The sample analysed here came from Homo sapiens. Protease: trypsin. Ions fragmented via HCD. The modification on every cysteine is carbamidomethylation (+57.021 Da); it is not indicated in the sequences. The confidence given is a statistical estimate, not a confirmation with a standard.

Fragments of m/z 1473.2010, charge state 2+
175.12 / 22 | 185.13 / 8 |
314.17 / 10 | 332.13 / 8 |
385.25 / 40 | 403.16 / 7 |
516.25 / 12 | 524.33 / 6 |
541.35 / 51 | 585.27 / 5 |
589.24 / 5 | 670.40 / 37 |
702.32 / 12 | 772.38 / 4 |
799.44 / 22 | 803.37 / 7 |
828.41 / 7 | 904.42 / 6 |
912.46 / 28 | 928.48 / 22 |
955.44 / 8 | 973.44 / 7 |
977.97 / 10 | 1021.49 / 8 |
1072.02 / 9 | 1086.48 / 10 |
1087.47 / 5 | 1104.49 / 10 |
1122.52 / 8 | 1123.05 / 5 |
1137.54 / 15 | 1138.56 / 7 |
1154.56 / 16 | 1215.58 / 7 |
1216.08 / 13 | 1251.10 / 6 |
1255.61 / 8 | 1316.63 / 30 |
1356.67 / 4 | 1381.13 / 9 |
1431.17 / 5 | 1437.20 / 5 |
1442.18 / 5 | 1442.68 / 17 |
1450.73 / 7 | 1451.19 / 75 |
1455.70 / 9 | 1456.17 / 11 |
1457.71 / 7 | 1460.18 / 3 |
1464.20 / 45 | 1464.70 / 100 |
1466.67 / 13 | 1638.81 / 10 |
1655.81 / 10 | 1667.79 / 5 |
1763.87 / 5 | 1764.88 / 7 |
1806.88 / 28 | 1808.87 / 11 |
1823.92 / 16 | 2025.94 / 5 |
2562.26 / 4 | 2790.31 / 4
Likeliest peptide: LAEMAWTTSMPAPTTTTPEEEERPLR [0.99]
PTMs: none
Formula: C126H201N33O44S2
Error: -2.4 ppm
Intensity explained: 74%
Protein: Soluble scavenger receptor cysteine-rich domain-containing protein SSC5D (SSC5D, A1L4H1)
Organism: Homo sapiens
Identified fragments: 1464.70 precursor-17(2+); 541.35 y4; 1464.20 precursor-18(2+); 385.25 y3; 670.40 y5; 1316.63 y23(2+); 912.46 y16(2+); 1806.88 y16-17; 928.48 y7; 175.12 y1; 799.44 y6; 1154.56 y9; 1823.92 y16; 1137.54 y9-17; 1216.08 y21(2+) isotope; 516.25 b5; 702.32 b6; 1655.81 y14; 977.97 y17(2+); 314.17 b3; 1104.49 b10-18; 1638.81 y14-17; 1381.13 y24(2+); 1072.02 y19(2+); 1021.49 y18(2+); 1122.52 y20(2+); 1255.61 y10; 185.13 b2; 332.13 internal-AEM; 403.16 internal-AEMA; 1215.58 y21(2+); 828.41 y14(2+); 803.37 b7; 1457.71 y12; 973.44 b9-18; 1251.10 y22(2+); 524.33 y4-17; 904.42 b8; 1356.67 y11